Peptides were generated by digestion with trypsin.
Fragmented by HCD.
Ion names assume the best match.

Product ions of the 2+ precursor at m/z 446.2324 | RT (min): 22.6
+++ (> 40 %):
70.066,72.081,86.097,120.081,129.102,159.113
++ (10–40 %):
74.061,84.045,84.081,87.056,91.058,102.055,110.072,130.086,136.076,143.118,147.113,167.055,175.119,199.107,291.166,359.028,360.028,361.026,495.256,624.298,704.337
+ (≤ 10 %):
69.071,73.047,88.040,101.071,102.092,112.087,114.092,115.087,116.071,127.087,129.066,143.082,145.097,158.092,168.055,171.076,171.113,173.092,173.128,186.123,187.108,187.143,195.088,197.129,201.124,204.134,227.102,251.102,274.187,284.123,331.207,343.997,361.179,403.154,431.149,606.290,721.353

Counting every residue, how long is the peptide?
The peptide has 9 residues.

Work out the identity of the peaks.
70.066: immonium P | 84.045: immonium E-18 | 84.081: immonium K-17 | 86.097: immonium L/I | 102.055: immonium E | 120.081: immonium F | 129.102: y1-18 | 130.086: y1-17 | 143.118: a2 | 147.113: y1 | 171.113: b2 | 186.123: y2-18 | 187.108: y2-17 | 199.107: int. PE-28 | 204.134: y2 | 227.102: int. PE | 284.123: int. PEG | 291.166: y3 | 361.179: y7(2+) | 495.256: y5 | 606.290: y6-18 | 624.298: y6 | 721.353: y7

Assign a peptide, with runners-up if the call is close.
GLPEGFSGK
Match confidence: secure, 99%

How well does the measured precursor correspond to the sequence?
Compared with the calculated m/z (446.2322), the error amounts to +0.5 ppm.

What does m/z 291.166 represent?
The signal at m/z 291.166 corresponds to y3, namely the last 3 residues (SGK), charge 1+.

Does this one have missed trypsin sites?
No, none.

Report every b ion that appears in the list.
b2.